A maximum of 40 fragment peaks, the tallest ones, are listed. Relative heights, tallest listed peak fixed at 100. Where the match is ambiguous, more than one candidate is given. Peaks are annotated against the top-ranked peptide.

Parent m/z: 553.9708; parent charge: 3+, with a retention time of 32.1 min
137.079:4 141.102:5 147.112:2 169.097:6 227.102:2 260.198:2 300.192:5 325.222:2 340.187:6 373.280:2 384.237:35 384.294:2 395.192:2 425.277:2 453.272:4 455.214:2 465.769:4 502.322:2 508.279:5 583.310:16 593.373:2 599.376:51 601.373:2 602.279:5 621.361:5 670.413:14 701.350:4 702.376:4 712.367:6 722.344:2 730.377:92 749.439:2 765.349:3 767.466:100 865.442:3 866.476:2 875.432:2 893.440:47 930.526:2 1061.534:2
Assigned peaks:
- y1, 147.112
- y2, 260.198
- y3, 373.280
- y4, 502.322
- y5, 599.376
- y5^2, 300.192
- y6, 670.413
- y7, 767.466
- y7^2, 384.237
- y8, 930.526
- y8^2, 465.769
- b3, 325.222
- b5, 583.310
- b6, 730.377
- b7, 893.440
- b9, 1061.534
- b6-H2O, 712.367
- b7-H2O, 875.432
- a7, 865.442
- int. PA-CO, 141.102
- int. PA, 169.097
- int. PE, 227.102
- int. PEL, 340.187
- int. PAPE, 395.192
- int. PELL, 453.272
- int. PVEE, 455.214
- int. PAPEL, 508.279
- int. PVEEF, 602.279
- int. PAPELL, 621.361
- int. PVEEFY, 765.349
Top candidate: KPVEEFYPAPELLK
Confidence: 99%
PTMs: none; Chemical formula: C80H122N16O22; Theoretical neutral mass: 1658.8920 Da; Mass error: -0.8 ppm; Backbone bonds with an ion: 10 of 13; Source protein: Histidinol-phosphatase (FEAC_18500, A0A0D8FTC4); Position in protein: 224-237; Protein's organism: Ferrimicrobium acidiphilum; Measured neutral mass: 1658.891 Da; Stretches of unproven order: K1-V3

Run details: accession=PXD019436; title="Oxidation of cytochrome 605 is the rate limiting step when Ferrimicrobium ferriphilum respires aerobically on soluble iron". The sample originates from Ferrimicrobium acidiphilum DSM 19497. enzyme=trypsin. The fragmentation method was HCD, and the measurements were made on Orbitrap Fusion.